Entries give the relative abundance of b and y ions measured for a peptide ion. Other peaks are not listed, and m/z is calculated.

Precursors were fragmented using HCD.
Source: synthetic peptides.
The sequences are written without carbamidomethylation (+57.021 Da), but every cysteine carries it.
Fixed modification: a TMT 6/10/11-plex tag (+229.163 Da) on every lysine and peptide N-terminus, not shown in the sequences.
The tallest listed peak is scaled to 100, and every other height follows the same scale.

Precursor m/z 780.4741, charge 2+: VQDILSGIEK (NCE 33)
329.239 [57] b1
376.276 [43] y1
457.297 [29] b2
505.318 [29] y2
572.324 [100] b3
675.424 [29] y4
685.408 [29] b4
762.456 [43] y5
798.492 [29] b5
875.540 [14] y6
988.624 [14] y7

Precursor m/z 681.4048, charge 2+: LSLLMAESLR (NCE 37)
175.119 [100] y1
288.203 [11] y2
343.254 [53] b1
375.235 [54] y3
430.286 [40] b2
504.278 [5] y4
543.370 [49] b3
575.315 [11] y5
656.454 [86] b4
706.355 [25] y6
787.495 [65] b5
819.439 [25] y7
858.532 [45] b6
932.523 [25] y8
987.575 [51] b7
1019.555 [98] y9
1074.607 [32] b8

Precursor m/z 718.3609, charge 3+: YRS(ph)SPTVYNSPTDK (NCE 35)
246.155 [2] y2^2
275.171 [11] b2^2
296.679 [1] y3^2
345.205 [37] y4^2
358.670 [11] b3^2
376.276 [87] y1
388.721 [4] y5^2
393.234 [4] b1
450.713 [3] b5^2
491.303 [34] y2
501.236 [8] b6^2
527.274 [2] y7^2
549.335 [6] b2
550.771 [17] b7^2
592.350 [46] y3
627.332 [2] y9^2
632.302 [17] b8^2
689.403 [100] y4
732.840 [6] b10^2
776.435 [33] y5
803.365 [2] b4
890.478 [20] y6
1053.541 [13] y7
1350.710 [2] y10

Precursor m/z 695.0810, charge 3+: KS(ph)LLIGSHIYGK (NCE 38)
294.218 [3] b1^2
376.276 [11] y1
377.717 [6] b2^2
423.755 [9] y5^2
433.297 [37] y2
434.259 [3] b3^2
467.271 [2] y6^2
490.801 [12] b4^2
495.782 [4] y7^2
547.343 [8] b5^2
552.324 [4] y8^2
575.854 [4] b6^2
587.428 [5] b1
596.361 [100] y3
608.866 [1] y9^2
619.370 [1] b7^2
665.408 [3] y10^2
687.899 [6] b8^2
709.445 [36] y4
744.441 [2] b9^2
846.503 [5] y5
933.536 [3] y6
990.557 [7] y7
1093.679 [1] b5
1103.641 [3] y8
1216.725 [1] y9

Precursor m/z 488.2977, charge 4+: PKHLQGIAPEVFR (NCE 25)
324.179 [84] y5^2
354.899 [21] b5^3
359.698 [16] y6^2
373.906 [53] b6^3
411.274 [26] b3^2
411.601 [47] b7^3
421.256 [11] y3
435.280 [68] b8^3
467.816 [21] b4^2
531.845 [11] b5^2
550.298 [11] y4
560.356 [53] b6^2
616.898 [47] b7^2
647.351 [100] y5
652.416 [63] b8^2
718.388 [32] y6
888.494 [16] y8

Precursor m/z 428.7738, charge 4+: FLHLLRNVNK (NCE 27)
314.194 [45] b3^2
337.222 [1] b6^3
362.571 [2] y7^3
370.736 [7] b4^2
375.236 [5] b7^3
376.276 [9] y1
377.239 [12] b1
408.259 [21] b8^3
430.269 [7] y5^2
445.952 [1] y9^3
446.273 [6] b9^3
486.811 [76] y6^2
490.319 [56] y2
543.353 [100] y7^2
562.351 [3] b7^2
589.387 [1] y3
611.883 [7] y8^2
627.382 [11] b3

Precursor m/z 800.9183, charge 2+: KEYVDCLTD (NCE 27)
235.092 [9] y2
348.177 [2] y3
489.805 [12] b4^2
508.207 [2] y4
547.318 [100] b5^2
587.428 [4] b1
627.334 [78] b6^2
683.876 [79] b7^2
716.471 [4] b2
734.400 [57] b8^2
879.534 [3] b3
978.602 [5] b4
1093.629 [7] b5
1253.660 [4] b6
1366.744 [3] b7

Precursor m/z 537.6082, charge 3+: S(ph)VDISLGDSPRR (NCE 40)
175.119 [45] y1
214.640 [5] y3^2
258.156 [100] y4^2
315.670 [2] y5^2
344.180 [4] y6^2
397.169 [6] b1
400.722 [6] y7^2
428.273 [4] y3
444.238 [9] y8^2
500.780 [34] y9^2
515.305 [17] y4
558.294 [4] y10^2
607.828 [3] y11^2
611.264 [23] b3
630.332 [2] y5
687.353 [14] y6
724.348 [8] b4
800.437 [4] y7
811.380 [2] b5
887.469 [4] y8
1000.553 [2] y9

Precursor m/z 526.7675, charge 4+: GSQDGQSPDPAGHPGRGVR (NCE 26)
175.119 [1] y1
335.190 [11] y10^3
374.224 [4] b2
405.883 [30] y12^3
418.236 [2] y8^2
434.894 [12] y13^3
453.754 [1] y9^2
502.282 [100] b3
559.794 [12] y11^2
608.321 [87] y12^2
617.309 [16] b4
651.837 [42] y13^2
674.331 [11] b5
715.866 [3] y14^2
744.377 [1] y15^2
802.389 [13] b6
889.421 [11] b7

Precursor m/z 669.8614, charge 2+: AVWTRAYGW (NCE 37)
205.097 [47] y1
262.119 [64] y2
301.207 [99] b1
400.276 [100] b2
422.256 [59] b5^2
425.182 [9] y3
457.774 [12] b6^2
496.219 [2] y4
539.306 [18] b7^2
567.817 [26] b8^2
586.355 [93] b3
652.320 [22] y5
687.403 [46] b4
753.368 [36] y6
843.504 [3] b5
939.447 [54] y7
1038.516 [59] y8
1134.626 [3] b8

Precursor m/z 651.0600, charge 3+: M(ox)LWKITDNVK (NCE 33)
376.276 [50] y1
517.317 [25] b4^2
573.859 [25] b5^2
589.387 [100] y3
624.383 [50] b6^2
638.405 [25] y7^2
681.896 [100] b7^2
704.414 [25] y4
731.445 [25] y8^2
787.987 [50] y9^2
805.462 [50] y5

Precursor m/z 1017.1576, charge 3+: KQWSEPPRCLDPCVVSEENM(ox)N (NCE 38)
133.061 [3] y1
280.096 [18] y2
294.218 [1] b1^2
358.247 [3] b2^2
394.139 [6] y3
451.287 [4] b3^2
494.803 [5] b4^2
559.324 [12] b5^2
587.428 [12] b1
607.850 [4] b6^2
715.487 [6] b2
734.427 [4] b8^2
814.443 [2] b9^2
870.985 [3] b10^2
901.566 [3] b3
928.498 [100] b11^2
988.598 [4] b4
1057.040 [13] b13^2
1106.574 [9] b14^2
1117.641 [19] b5
1156.108 [5] b15^2
1199.624 [2] b16^2
1264.146 [2] b17^2
1328.667 [1] b18^2